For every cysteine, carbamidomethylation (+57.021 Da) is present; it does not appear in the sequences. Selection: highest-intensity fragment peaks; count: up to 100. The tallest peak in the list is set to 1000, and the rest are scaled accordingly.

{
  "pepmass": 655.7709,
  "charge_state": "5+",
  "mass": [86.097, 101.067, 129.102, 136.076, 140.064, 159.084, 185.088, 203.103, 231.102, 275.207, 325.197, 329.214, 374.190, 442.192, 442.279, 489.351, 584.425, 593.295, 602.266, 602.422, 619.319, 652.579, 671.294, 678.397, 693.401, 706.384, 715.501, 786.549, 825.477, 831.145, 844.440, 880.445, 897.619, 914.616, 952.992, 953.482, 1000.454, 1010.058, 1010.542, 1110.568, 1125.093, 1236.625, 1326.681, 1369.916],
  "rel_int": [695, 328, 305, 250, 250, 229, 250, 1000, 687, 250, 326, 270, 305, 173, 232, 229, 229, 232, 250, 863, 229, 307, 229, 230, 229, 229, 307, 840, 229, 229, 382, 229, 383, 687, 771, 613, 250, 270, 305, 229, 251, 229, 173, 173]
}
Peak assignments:
275.207 → y2+
602.422 → y5+
715.501 → y6+
786.549 → y7+
914.616 → y8+
953.482 → b18++
129.102 → y1-H2O+
442.192 → b5-H2O+
1236.625 → b23-NH3++
203.103 → a2+
86.097 → imm. L/I
136.076 → imm. Y
Rank 1: TETGALVLHNIGYSAQHLDNLLQALITLKK
Probability: 60%

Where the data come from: The sample was obtained from Homo sapiens. Sample conditions: material: induced pluripotent stem cells; strain: 32R1-P32. Cleaved with trypsin. For these measurements the instrument was TripleTOF 5600.